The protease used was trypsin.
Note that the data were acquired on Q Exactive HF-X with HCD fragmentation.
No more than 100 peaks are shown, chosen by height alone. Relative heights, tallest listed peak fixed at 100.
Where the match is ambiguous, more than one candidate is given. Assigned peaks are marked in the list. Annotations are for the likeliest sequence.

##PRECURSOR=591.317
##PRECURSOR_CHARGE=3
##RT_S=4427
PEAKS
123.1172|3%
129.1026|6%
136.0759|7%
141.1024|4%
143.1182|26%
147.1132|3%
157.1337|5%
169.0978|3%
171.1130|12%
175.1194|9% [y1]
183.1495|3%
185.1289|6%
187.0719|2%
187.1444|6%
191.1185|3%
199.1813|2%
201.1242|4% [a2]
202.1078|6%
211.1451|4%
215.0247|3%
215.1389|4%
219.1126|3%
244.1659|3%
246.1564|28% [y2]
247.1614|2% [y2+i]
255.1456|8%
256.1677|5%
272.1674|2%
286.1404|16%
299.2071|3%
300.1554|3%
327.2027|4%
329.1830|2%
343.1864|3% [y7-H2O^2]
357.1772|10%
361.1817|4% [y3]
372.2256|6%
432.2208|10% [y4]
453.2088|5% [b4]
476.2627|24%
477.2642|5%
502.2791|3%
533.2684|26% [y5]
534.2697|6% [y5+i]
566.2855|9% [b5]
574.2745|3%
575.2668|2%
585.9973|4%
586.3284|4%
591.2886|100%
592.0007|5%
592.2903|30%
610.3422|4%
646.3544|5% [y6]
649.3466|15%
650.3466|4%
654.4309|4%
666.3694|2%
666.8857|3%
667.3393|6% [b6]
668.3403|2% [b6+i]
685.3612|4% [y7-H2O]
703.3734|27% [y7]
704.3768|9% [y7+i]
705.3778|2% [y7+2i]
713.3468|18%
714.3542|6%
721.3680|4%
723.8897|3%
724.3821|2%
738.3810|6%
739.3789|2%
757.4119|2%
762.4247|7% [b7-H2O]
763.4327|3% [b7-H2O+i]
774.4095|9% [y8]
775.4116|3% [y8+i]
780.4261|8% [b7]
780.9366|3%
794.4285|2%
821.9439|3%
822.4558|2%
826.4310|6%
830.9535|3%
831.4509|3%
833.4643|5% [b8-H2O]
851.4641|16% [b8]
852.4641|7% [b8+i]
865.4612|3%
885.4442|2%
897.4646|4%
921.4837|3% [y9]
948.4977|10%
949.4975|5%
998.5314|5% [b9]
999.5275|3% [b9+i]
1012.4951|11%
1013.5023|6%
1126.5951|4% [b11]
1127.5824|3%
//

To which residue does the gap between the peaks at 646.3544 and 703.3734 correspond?
For a gap of 57.0190, the match is glycine (G), with residue mass 57.0215.

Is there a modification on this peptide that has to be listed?
No, nothing to report.

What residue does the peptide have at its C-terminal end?
R (arginine).

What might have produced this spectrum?
#1 IDSHITLAFAGLTADAR (0.99)
Further peaks fit a co-eluting peptide: AVDAIFMM[+15.9949]LR (2+), giving b2 171.1130 | b3 286.1404 | b4 357.1772 | y5 713.3468 | y6 826.4310 | y7 897.4646 | y8 1012.4951